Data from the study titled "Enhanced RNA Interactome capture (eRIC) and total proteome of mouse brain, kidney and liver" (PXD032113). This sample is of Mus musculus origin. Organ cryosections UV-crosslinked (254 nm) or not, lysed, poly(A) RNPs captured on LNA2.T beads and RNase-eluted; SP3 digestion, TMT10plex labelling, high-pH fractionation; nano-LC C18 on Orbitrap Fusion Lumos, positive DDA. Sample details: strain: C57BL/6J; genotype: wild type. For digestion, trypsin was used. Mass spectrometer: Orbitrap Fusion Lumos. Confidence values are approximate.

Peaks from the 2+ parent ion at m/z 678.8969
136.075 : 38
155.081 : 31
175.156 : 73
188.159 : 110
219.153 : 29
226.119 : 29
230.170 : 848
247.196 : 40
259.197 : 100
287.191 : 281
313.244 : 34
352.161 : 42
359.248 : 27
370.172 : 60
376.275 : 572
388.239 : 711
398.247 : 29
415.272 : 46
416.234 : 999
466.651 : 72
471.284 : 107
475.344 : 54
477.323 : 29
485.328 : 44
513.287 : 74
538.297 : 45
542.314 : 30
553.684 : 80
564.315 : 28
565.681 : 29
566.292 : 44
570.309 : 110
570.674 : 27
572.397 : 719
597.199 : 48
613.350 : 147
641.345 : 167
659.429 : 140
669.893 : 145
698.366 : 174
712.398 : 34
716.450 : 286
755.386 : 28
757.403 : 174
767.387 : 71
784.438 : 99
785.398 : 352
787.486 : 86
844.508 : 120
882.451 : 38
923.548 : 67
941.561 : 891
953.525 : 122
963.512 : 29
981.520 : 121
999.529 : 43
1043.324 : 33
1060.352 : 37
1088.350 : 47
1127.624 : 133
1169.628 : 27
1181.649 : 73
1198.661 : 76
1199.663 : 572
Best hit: (tmt)-GEPGAGSPVK(tmt)
Confidence in the match: confident, 99%
Mods: a TMT 6/10/11-plex tag on the N-terminus and a TMT 6/10/11-plex tag on K10; Elemental formula: C54[13C]8H103N13[15N]2O18; Theoretical neutral mass: 1355.7815 Da; Intensity explained: 79%; Measured neutral mass: 1355.779 Da
What each peak is:
- PG internal, 155.081
- PGA internal, 226.119
- tag ion, 230.170
- a1, 259.197
- b1, 287.191
- y1-NH3, 359.248
- PGAGS internal, 370.172
- y1, 376.275
- a2, 388.239
- b2, 416.234
- y8++, 471.284
- y2, 475.344
- b3, 513.287
- a4, 542.314
- b4, 570.309
- y3, 572.397
- a5, 613.350
- b5, 641.345
- y4, 659.429
- precursor-H2O++, 669.893
- b6, 698.366
- y5, 716.450
- a7, 757.403
- b7-H2O, 767.387
- b7, 785.398
- y6, 787.486
- y7, 844.508
- b8, 882.451
- y8-H2O, 923.548
- y8, 941.561
- a9, 953.525
- b9-H2O, 963.512
- b9, 981.520